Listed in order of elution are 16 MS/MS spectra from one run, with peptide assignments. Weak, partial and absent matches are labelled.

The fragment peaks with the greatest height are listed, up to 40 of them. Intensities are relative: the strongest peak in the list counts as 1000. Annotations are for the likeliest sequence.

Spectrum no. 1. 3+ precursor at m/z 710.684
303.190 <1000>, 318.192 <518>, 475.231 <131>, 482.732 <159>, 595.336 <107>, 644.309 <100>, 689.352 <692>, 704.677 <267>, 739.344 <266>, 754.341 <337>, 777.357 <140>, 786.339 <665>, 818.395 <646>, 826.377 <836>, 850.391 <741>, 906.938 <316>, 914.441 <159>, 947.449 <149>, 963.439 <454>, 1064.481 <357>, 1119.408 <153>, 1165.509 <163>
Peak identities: 475.231 is y4, 739.344 is y6 +YT, 826.377 is y7 +S, 963.439 is y8 +H, 1064.481 is y9 +T, 786.339 is y14^2, 850.391 is y15^2 +K, 906.938 is y16^2 +I, 914.441 is b17^2, 818.395 is y15-CH4SO^2, 689.352 is parent-CH4SO^3, 704.677 is parent-H2O^3
Proposed sequence: FGIIKGTM(+15.99)TTTHSYTGDQR (high)
Explained intensity: 66%

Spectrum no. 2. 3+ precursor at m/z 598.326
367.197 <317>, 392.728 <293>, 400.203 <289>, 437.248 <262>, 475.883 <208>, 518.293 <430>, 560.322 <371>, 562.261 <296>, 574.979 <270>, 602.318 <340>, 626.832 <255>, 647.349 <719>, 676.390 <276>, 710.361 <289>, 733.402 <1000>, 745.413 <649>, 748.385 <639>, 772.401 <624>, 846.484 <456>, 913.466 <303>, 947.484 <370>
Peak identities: 518.293 is y5, 647.349 is y6 +E, 748.385 is y7 +T, 947.484 is y9 +AQ, 437.248 is b4, 733.402 is b7 +PQA, 367.197 is b7^2, 846.484 is b8 +L, 710.361 is b14^2
Proposed sequence: VISHPQALAQTEGSLNK (fairly high)
Explained intensity: 52%

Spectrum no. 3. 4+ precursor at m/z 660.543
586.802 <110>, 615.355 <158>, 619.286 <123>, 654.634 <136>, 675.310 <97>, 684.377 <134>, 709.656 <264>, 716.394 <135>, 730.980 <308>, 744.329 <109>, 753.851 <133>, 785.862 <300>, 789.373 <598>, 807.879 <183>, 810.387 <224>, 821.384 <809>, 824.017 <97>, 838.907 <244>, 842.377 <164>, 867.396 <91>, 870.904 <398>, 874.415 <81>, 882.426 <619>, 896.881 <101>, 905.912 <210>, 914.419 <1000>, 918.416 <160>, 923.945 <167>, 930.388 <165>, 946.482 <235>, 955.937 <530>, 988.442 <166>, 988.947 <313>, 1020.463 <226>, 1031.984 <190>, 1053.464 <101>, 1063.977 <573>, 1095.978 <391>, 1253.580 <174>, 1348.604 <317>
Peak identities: 744.329 is y6, 930.388 is y8 +AD, 785.862 is y13^2, 821.384 is y14^2 +A, 870.904 is y15^2 +V, 914.419 is y16^2 +S, 1095.978 is y19^2 +SEM(+15.99), 730.980 is y19^3, 753.851 is y13-CH4SO^2, 789.373 is y14-CH4SO^2, 838.907 is y15-CH4SO^2, 882.426 is y16-CH4SO^2, 905.912 is y16-NH3^2, 1063.977 is y19-CH4SO^2
Proposed sequence: GLDYSEM(+15.99)SVAYRPSHADATYDM(+15.99)K (fairly high)
Explained intensity: 56%

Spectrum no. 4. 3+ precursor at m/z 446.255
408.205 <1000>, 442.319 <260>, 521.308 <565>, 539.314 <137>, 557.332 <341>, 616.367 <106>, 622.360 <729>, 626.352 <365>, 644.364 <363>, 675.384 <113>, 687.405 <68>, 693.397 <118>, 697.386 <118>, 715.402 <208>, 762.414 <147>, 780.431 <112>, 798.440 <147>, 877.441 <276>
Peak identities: 521.308 is y4, 622.360 is y5 +T, 693.397 is y6 +A, 780.431 is y7 +S, 557.332 is b5, 644.364 is b6 +S, 715.402 is b7 +A, 675.384 is y6-H2O, 762.414 is y7-H2O, 877.441 is y8-H2O, 626.352 is b6-H2O, 697.386 is b7-H2O, 798.440 is b8-H2O, 616.367 is a6, 687.405 is a7
Proposed sequence: KITVDSATLFNK (fairly high)
Explained intensity: 73%

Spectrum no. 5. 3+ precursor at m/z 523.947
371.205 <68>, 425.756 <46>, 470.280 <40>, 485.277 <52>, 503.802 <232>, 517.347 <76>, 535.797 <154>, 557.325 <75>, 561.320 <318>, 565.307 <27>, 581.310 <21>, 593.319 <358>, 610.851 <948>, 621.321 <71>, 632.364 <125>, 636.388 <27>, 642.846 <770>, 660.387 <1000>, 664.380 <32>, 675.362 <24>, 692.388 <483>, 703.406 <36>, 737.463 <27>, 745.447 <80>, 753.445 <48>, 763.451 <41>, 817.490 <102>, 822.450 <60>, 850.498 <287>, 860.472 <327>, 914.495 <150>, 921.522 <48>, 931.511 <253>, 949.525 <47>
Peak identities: 621.321 is y4, 914.495 is y7 +PPV, 535.797 is y8^2 +R, 593.319 is y9^2 +D, 642.846 is y10^2 +V, 692.388 is y11^2 +V, 949.525 is b9, 557.325 is y4-CH4SO, 753.445 is y6-CH4SO, 850.498 is y7-CH4SO, 503.802 is y8-CH4SO^2, 561.320 is y9-CH4SO^2, 610.851 is y10-CH4SO^2, 660.387 is y11-CH4SO^2, 931.511 is b9-H2O, 921.522 is a9, 371.205 is int. VDR
Proposed sequence: GEVVDRPPVWLM(+15.99)R (high)
Explained intensity: 82%

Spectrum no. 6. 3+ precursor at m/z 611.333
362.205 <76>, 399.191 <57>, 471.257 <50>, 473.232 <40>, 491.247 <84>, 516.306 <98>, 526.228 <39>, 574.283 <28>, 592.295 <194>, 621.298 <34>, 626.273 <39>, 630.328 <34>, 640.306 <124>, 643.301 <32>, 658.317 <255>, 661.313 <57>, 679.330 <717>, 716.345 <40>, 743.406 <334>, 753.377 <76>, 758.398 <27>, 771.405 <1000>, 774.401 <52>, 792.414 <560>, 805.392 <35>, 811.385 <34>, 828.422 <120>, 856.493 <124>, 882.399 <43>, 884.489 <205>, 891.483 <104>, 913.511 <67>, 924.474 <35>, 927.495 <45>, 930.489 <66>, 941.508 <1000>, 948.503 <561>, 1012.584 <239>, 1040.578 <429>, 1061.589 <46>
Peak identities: 362.205 is y3 +QSK, 491.247 is y4 +E, 592.295 is y5 +T, 679.330 is y6 +S, 792.414 is y7 +L, 891.483 is y8 +V, 948.503 is y9 +G, 1061.589 is y10 +I, 658.317 is b6, 771.405 is b7 +L, 884.489 is b8 +I, 941.508 is b9 +G, 471.257 is b9^2, 1040.578 is b10 +V, 473.232 is y4-H2O, 574.283 is y5-H2O, 661.313 is y6-H2O, 774.401 is y7-H2O, 930.489 is y9-H2O, 640.306 is b6-H2O, 924.474 is b9-NH3, 630.328 is a6, 743.406 is a7, 856.493 is a8, 913.511 is a9, 1012.584 is a10
Proposed sequence: LREDGSLIGVLSTEQSK (high)
Explained intensity: 90%

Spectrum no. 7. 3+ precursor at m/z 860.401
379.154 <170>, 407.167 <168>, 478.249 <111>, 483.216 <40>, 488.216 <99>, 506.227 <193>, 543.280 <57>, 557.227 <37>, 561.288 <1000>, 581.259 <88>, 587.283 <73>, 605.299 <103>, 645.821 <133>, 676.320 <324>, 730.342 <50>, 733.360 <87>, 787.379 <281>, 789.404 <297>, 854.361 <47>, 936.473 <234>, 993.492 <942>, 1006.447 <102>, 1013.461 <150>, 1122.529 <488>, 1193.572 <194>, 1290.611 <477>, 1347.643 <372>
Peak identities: 561.288 is y5, 676.320 is y6 +D, 789.404 is y7 +I, 936.473 is y8 +F, 993.492 is y9 +G, 1122.529 is y10 +E, 1193.572 is y11 +A, 1290.611 is y12 +P, 645.821 is y12^2, 1347.643 is y13 +G, 787.379 is y15^2 +PE, 506.227 is b5, 605.299 is b6 +V, 733.360 is b7 +Q, 1006.447 is b10 +TGD, 543.280 is y5-H2O, 730.342 is y14-NH3^2, 488.216 is b5-H2O, 587.283 is b6-H2O, 581.259 is int. PEGPAE
Proposed sequence: SDGFVVQTGDPEGPAEGFIDPSTEK (high)
Explained intensity: 89%

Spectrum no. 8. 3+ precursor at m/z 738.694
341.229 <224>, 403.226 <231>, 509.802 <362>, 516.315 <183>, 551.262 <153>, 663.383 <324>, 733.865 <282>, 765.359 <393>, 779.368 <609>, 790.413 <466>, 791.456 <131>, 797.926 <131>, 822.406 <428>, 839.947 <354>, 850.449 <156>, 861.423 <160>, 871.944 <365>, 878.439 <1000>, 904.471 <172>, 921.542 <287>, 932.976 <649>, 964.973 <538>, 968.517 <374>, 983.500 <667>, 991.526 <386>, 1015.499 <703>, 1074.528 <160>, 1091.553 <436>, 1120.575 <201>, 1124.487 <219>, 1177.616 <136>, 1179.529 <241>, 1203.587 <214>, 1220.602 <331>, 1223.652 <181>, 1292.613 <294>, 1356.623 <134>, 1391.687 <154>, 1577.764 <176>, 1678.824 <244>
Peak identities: 403.226 is y3 +DLR, 822.406 is y13^2, 871.944 is y14^2 +V, 964.973 is y16^2 +GE, 1015.499 is y17^2 +T, 1074.528 is b11, 790.413 is y13-CH4SO^2, 839.947 is y14-CH4SO^2, 932.976 is y16-CH4SO^2, 983.500 is y17-CH4SO^2
Proposed sequence: SPTGEVIFGGETM(+15.99)RFWDLR (fairly high)
Explained intensity: 35%; Organism: Arabidopsis thaliana
Probable co-eluting peptide: LGEHNIDVLEGNEQFINAAK/3 at m/z 737.71, with 516.315 is y5, 551.262 is b5, 663.383 is y6, 779.368 is b7, 878.439 is b8, 991.526 is b9, 1091.553 is y10, 1120.575 is b10, 1220.602 is y11

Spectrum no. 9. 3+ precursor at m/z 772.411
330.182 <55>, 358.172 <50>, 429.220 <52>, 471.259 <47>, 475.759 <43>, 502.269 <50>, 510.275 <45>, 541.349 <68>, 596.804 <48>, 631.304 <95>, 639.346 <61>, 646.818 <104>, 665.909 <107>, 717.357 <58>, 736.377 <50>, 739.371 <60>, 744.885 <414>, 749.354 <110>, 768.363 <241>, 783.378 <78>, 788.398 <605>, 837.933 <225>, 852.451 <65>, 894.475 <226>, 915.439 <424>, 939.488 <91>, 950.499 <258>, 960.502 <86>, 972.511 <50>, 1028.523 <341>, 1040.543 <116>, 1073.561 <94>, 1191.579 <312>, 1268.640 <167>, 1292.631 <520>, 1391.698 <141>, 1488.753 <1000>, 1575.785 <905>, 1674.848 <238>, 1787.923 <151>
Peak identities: 502.269 is y4, 631.304 is y5 +E, 768.363 is y6 +H, 915.439 is y7 +F, 1028.523 is y8 +I, 1191.579 is y9 +Y, 1292.631 is y10 +T, 646.818 is y10^2, 1391.698 is y11 +V, 1488.753 is y12 +P, 744.885 is y12^2, 1575.785 is y13 +S, 788.398 is y13^2, 1674.848 is y14 +V, 837.933 is y14^2, 1787.923 is y15 +L, 894.475 is y15^2, 972.511 is y17^2 +GV, 736.377 is y12-NH3^2, 510.275 is b7-H2O
Proposed sequence: AVGGSGVLVSPVTYIFHEETPR (high)
Explained intensity: 78%; Organism: Arabidopsis thaliana

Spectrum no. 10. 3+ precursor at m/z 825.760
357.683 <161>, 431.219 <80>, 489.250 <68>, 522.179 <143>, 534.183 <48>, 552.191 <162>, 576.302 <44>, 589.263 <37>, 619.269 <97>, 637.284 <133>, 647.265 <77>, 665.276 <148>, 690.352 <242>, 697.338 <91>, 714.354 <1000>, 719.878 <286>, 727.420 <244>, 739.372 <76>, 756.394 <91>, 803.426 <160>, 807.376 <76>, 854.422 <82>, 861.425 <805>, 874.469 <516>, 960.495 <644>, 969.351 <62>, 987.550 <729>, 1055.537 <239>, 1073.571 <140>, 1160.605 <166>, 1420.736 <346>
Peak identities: 489.250 is y4, 714.354 is y6 +PQ, 357.683 is y6^2, 861.425 is y7 +F, 431.219 is y7^2, 960.495 is y8 +V, 1073.571 is y9 +I, 1160.605 is y10 +S, 1420.736 is y12 +PY, 756.394 is b8, 1055.537 is b11 +VEA, 697.338 is y6-NH3, 739.372 is b8-NH3
Proposed sequence: GVEVTNGVVEAPYSIVFPQAENR (fairly high)
Explained intensity: 54%

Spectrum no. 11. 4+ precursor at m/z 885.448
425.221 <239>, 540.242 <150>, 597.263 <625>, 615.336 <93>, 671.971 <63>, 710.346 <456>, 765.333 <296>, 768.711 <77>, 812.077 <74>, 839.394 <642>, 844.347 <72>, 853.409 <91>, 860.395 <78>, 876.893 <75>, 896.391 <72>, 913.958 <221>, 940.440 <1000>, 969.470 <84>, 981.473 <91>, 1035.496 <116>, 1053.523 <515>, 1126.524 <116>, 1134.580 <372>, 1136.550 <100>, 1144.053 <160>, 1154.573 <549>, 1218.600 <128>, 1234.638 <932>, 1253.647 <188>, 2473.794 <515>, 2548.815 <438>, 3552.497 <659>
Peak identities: 425.221 is y3 +YSR, 540.242 is y4 +D, 597.263 is y5 +G, 710.346 is y6 +L, 839.394 is y7 +E, 940.440 is y8 +T, 1053.523 is y9 +L, 1154.573 is y10 +T, 1253.647 is y11 +V, 1234.638 is b11, 1136.550 is y10-H2O, 1144.053 is y22-H2O^2, 913.958 is b17-H2O^2, 1134.580 is b22-H2O^2
Proposed sequence: LKEFETTLNGTPQDQAALEGAAVTLTELGDYSR (fairly high)
Explained intensity: 66%

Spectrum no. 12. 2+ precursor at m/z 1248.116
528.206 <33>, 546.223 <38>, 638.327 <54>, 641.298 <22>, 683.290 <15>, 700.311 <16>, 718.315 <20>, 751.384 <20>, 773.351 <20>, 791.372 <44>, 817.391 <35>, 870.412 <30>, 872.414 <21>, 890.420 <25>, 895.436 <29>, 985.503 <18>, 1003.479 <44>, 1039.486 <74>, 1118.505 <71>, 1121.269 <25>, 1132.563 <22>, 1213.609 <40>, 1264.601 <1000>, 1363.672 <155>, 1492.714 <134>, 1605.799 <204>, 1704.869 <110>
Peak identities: 751.384 is y6, 895.436 is y8 +GS, 1039.486 is y10 +GS, 1264.601 is y12 +PQ, 1363.672 is y13 +V, 1492.714 is y14 +E, 1605.799 is y15 +L, 1704.869 is y16 +V, 1132.563 is b10, 546.223 is b5-NH3, 773.351 is b7-H2O, 872.414 is b8-H2O, 985.503 is b9-H2O, 1213.609 is b11-H2O
Proposed sequence: QDAFTLDVLEVPQGSGSGFVWDK (fairly high)
Explained intensity: 81%

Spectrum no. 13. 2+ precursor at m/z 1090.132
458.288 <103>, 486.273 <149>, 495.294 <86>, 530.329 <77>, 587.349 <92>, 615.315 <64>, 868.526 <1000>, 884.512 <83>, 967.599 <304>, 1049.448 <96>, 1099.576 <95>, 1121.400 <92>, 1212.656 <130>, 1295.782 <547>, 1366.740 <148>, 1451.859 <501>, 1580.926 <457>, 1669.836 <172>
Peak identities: 530.329 is y5, 587.349 is y6 +G, 868.526 is y9 +PAL, 967.599 is y10 +V, 1295.782 is y13 +TNI, 1451.859 is y15 +GV, 1580.926 is y16 +E, 486.273 is b5, 1099.576 is b11, 1212.656 is b12 +I, 495.294 is int. PALGGV, 615.315 is int. PAGFLE
Proposed sequence: IPAGFLEGVTNIVPALGGVNLK (fairly high)
Explained intensity: 83%

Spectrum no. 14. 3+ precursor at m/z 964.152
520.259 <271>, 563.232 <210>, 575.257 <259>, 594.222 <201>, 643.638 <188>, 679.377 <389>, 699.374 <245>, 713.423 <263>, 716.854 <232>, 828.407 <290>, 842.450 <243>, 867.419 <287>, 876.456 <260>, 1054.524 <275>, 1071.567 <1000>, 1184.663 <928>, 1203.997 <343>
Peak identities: 713.423 is y6, 842.450 is y7 +E, 1071.567 is y9 +TQ, 1184.663 is y10 +L, 867.419 is b8, 1054.524 is y9-NH3, 520.259 is b5-H2O, 594.222 is int. PM(+15.99)YGE
Proposed sequence: GVFSFTLDPM(+15.99)YGEFVLTQENIEIPK (low)

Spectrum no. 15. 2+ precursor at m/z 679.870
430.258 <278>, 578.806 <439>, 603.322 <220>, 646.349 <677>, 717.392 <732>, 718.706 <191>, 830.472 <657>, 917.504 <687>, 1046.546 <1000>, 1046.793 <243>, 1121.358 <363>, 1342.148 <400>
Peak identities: 646.349 is y6, 717.392 is y7 +A, 830.472 is y8 +L, 917.504 is y9 +S, 1046.546 is y10 +E, 578.806 is y11-H2O^2
Proposed sequence: ALQESLASELAAR (fairly high)
Explained intensity: 71%

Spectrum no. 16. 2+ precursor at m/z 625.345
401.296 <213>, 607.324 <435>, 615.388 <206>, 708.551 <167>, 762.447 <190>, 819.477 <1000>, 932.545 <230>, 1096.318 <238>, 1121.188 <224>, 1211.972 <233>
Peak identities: 615.388 is y5, 762.447 is y6 +F, 819.477 is y7 +G, 932.545 is y8 +L
Proposed sequence: ESTLGFVDLLR (fairly high)
Explained intensity: 52%; Organism: Arabidopsis thaliana

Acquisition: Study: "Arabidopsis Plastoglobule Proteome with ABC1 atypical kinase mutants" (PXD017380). Sample origin: Arabidopsis thaliana. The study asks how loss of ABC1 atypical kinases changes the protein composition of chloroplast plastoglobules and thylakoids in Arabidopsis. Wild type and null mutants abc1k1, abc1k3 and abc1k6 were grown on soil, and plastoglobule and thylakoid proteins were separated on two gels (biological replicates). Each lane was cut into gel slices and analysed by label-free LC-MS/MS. Experimental condition: strain: Col-0; time: 2.5 weeks growth; medium: soil, 16 hour photoperiod. The digestion used trypsin. The mass spectrometer was Q Exactive.